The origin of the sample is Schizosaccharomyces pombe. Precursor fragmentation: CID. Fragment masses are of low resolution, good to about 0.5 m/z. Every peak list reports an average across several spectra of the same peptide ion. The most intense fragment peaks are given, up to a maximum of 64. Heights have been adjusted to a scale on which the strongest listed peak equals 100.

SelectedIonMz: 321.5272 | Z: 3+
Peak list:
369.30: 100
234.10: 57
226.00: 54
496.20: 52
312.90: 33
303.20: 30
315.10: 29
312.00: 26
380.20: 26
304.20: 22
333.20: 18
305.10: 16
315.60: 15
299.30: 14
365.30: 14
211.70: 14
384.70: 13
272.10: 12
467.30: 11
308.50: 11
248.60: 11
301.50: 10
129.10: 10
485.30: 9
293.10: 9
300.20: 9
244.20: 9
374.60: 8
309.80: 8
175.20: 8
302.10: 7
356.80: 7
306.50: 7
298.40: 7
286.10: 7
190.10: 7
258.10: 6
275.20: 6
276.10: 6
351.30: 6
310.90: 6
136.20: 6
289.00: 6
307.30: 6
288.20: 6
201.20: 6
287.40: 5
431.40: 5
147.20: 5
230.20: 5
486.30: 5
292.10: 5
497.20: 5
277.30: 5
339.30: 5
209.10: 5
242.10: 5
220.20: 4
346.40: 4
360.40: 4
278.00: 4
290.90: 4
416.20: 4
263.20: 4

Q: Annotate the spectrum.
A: {"y1-H2O": 129.10, "b2-NH3": 209.10, "b2": 226.00, "y2": 234.10, "y4 2+": 248.60, "y5 2+": 312.90, "y3": 333.20, "b3": 339.30, "b6 2+": 365.30, "y6 2+": 369.30, "b4": 467.30, "y4": 496.20, "y4 isotope": 497.20}

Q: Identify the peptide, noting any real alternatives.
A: KPLQYVSK (confidence 0.98)

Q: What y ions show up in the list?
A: y2, y3, y4, y5 and y6.

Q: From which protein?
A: Nuclear bridge Ish domain protein les1 (les1, O94559), residues 101 to 108.

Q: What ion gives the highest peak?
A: Ion y6 2+ is the peak at m/z 369.30: the last 6 residues (LQYVSK), charge 2+.